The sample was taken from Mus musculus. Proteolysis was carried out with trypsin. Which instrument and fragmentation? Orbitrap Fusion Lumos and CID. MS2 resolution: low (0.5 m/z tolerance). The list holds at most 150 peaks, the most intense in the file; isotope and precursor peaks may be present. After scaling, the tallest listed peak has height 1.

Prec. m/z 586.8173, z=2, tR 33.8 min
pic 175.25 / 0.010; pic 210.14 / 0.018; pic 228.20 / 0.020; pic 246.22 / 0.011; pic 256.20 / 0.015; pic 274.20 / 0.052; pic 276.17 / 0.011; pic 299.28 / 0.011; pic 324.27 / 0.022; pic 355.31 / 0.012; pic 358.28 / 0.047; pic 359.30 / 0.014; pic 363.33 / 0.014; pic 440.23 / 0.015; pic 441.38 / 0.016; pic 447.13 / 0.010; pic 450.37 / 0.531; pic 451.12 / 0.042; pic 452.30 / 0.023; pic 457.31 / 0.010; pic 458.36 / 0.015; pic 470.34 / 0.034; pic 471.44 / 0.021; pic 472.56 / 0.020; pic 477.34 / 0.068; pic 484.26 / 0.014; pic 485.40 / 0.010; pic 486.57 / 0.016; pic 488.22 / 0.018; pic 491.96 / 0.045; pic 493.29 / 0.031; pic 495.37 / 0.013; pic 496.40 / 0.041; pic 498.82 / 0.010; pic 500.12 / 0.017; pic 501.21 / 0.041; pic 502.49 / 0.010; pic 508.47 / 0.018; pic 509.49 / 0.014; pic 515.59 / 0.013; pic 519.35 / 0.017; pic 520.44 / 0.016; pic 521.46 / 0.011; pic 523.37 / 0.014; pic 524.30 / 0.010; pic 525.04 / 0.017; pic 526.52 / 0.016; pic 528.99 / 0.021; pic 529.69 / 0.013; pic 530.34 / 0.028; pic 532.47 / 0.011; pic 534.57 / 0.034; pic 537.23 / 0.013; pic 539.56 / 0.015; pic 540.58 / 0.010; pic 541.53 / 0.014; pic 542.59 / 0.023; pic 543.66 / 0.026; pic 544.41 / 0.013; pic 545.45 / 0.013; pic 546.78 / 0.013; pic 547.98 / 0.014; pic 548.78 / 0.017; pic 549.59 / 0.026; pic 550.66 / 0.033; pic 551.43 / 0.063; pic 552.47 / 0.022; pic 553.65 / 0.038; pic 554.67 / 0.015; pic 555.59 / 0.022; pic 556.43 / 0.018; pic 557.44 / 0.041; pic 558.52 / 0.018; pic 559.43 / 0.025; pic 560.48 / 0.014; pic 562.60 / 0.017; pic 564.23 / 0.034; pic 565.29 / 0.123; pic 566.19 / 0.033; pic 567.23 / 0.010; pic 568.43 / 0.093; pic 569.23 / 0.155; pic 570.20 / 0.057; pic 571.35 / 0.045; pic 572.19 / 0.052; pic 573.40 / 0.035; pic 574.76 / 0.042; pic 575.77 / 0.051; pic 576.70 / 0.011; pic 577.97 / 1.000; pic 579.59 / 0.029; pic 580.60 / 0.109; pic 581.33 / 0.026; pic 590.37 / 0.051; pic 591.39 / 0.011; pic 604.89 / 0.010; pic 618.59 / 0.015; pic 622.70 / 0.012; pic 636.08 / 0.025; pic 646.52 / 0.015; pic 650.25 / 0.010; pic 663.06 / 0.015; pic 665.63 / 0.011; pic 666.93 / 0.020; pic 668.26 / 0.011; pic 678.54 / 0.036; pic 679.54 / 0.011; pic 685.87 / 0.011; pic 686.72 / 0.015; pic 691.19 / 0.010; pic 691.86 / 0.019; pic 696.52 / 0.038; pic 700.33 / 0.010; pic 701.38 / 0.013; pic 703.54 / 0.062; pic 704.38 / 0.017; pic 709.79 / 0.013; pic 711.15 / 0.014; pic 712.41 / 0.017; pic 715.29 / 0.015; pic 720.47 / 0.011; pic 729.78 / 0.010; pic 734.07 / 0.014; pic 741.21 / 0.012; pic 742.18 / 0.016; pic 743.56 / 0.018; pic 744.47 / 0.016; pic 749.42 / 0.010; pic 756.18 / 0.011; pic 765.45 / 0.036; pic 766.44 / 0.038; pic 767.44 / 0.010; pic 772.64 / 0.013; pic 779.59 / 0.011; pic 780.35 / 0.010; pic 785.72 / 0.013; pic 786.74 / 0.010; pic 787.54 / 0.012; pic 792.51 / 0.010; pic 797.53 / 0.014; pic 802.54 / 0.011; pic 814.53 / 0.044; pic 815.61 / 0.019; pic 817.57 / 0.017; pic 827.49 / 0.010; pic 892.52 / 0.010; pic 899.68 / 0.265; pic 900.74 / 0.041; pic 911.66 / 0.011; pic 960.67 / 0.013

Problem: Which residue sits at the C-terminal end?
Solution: Arginine, symbol R.

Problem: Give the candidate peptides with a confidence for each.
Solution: DGTPVIINTSR
How sure: 0.99
Other contenders: none

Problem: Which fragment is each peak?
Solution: [(477.34, "y4"), (590.37, "y5"), (703.54, "y6"), (899.68, "y8"), (450.37, "y8^2+"), (274.20, "b3"), (470.34, "b5"), (696.52, "b7"), (565.29, "b6-H2O"), (678.54, "b7-H2O"), (577.97, "precursor-H2O^2+"), (566.19, "b6-H2O isotope"), (591.39, "y5 isotope"), (679.54, "b7-H2O isotope"), (704.38, "y6 isotope"), (900.74, "y8 isotope")]